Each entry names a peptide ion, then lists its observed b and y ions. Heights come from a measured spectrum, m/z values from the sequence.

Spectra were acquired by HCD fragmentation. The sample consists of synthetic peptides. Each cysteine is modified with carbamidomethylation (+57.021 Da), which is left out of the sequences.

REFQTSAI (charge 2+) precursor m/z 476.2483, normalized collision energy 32
132.102 999 y1
203.139 471 y2
281.143 272 b4++
286.151 101 b2
290.171 29 y3
331.666 49 b5++
375.182 9 b6++
391.219 17 y4
433.219 365 b3
561.278 579 b4
662.326 278 b5
749.358 691 b6
820.395 831 b7

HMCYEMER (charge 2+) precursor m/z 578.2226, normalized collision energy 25
175.119 113 y1
269.107 573 b2
429.137 34 b3
727.308 222 y5
887.339 999 y6
981.326 51 b7
1018.379 700 y7

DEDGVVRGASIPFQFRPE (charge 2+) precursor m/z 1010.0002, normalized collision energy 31
148.060 27 y1
245.113 278 y2
401.214 23 y3
417.125 47 b4
516.194 45 b5
548.283 26 y4
676.341 27 y5
702.873 16 y12++
771.363 57 b7
823.410 15 y6
830.452 999 y15++
887.947 387 b16++
887.965 387 y16++
920.462 170 y7
936.474 40 b17++
952.487 419 y17++
986.454 15 b10
1033.547 18 y8
1099.538 104 b11
1120.579 38 y9
1248.637 87 y11
1343.659 18 b13

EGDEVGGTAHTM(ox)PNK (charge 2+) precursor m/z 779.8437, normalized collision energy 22
302.098 85 b3
358.208 493 y3
431.141 251 b4
505.244 84 y4
530.209 302 b5
564.777 93 y11++
606.292 180 y5
629.298 374 y12++
686.812 64 y13++
715.322 244 y14++
743.350 280 y6
814.388 172 y7
816.337 74 b9
915.435 99 y8
953.396 195 b10
972.457 251 y9
1029.478 999 y10
1054.444 72 b11
1128.547 186 y11
1201.479 433 b12

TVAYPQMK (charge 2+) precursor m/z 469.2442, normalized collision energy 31
147.113 202 y1
201.123 489 b2
272.160 119 b3
278.153 81 y2
406.212 30 y3
503.265 999 y4
666.328 203 y5
737.365 928 y6
836.433 21 y7

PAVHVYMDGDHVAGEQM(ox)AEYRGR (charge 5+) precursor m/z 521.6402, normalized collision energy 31
130.085 50 y3+++
169.097 69 b2
175.119 47 y1
203.116 79 b4++
232.140 34 y2
252.650 52 b5++
268.166 36 b3
276.156 70 y4++
334.182 72 b6++
405.224 303 b4
408.182 999 b11+++
441.205 56 b12+++
507.241 77 y13+++
513.743 67 y8++
543.240 126 b10++
564.590 61 y15+++
602.932 104 y16+++
606.775 214 y10++
611.769 180 b11++
642.282 537 b18+++
642.294 537 y11++
646.612 248 y17+++
667.356 50 b6
691.828 117 y12++
700.967 213 y18+++
903.895 45 y16++
1085.472 50 b10

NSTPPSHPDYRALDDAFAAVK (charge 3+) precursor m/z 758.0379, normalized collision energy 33
147.113 303 y1
202.082 344 b2
246.181 199 y2
303.130 76 b3
317.218 127 y3
388.255 81 y4
535.324 18 y5
606.361 139 y6
670.354 645 y12++
721.388 103 y7
776.394 280 y14++
833.876 22 b15++
836.415 58 y8
844.923 90 y15++
869.395 88 b16++
888.439 124 y16++
933.406 76 b9
936.966 479 y17++
978.448 28 b18++
985.492 999 y18++
1036.016 26 y19++
1339.700 59 y12
1551.780 54 y14

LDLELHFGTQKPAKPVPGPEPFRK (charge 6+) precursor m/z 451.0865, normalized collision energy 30
147.113 36 y1
229.118 319 b2
274.171 304 y4++
303.214 25 y2
309.840 153 y8+++
338.692 10 y5++
342.202 14 b3
375.213 8 y10+++
387.219 284 y6++
415.730 202 y7++
450.282 139 y3
464.256 999 y8++
471.245 35 b4
473.942 83 y13+++
516.640 31 y14+++
547.335 993 y4
559.326 20 y15+++
562.317 65 y10++
612.016 21 y17+++
626.364 28 y11++
661.039 28 y18+++
676.378 141 y5
706.725 33 y19+++
710.409 133 y13++
773.430 155 y6
830.452 263 y7
927.505 139 y8
1123.626 43 y10

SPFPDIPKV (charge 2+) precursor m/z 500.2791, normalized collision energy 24
118.086 33 y1
185.092 323 b2
246.181 45 y2
332.160 405 b3
334.703 118 y6++
343.234 336 y3
408.237 629 y7++
429.213 20 b4
441.740 64 b8++
456.318 90 y4
456.763 304 y8++
544.240 69 b5
571.345 63 y5
657.324 258 b6
668.398 999 y6
754.377 48 b7
815.466 365 y7
882.472 25 b8
912.519 12 y8

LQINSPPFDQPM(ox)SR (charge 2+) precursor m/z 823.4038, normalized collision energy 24
175.119 23 y1
242.150 820 b2
262.151 26 y2
355.234 211 b3
409.186 8 y3
469.277 123 b4
497.227 11 y8++
506.239 327 y4
545.753 683 y9++
556.309 340 b5
589.269 114 y10++
634.298 219 y5
646.290 22 y11++
653.362 33 b6
702.832 172 y12++
749.325 78 y6
750.414 3 b7
766.862 34 y13++
896.393 21 y7
897.483 16 b8
993.446 190 y8
1012.510 32 b9
1090.499 999 y9
1140.568 52 b10
1177.531 256 y10
1237.621 2 b11
1291.574 286 y11
1384.657 5 b12
1404.658 189 y12
1471.689 5 b13

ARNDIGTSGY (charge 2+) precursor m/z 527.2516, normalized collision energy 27
182.081 999 y1
228.146 22 b2
239.103 851 y2
314.164 14 b6++
326.135 371 y3
342.188 23 b3
364.688 32 b7++
408.204 12 b8++
427.182 56 y4
436.715 26 b9++
457.215 266 b4
484.204 103 y5
570.299 484 b5
597.288 25 y6
627.321 276 b6
712.315 3 y7
728.369 554 b7
815.401 577 b8
872.422 645 b9
982.459 4 y9

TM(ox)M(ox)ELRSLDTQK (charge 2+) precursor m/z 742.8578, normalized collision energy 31
147.113 836 y1
249.090 222 b2
275.171 199 y2
376.219 999 y3
491.246 124 y4
555.252 226 b9++
618.816 139 y10++
692.334 202 y11++
960.547 143 y8
1089.590 142 y9
1109.497 565 b9
1210.544 306 b10
1338.603 210 b11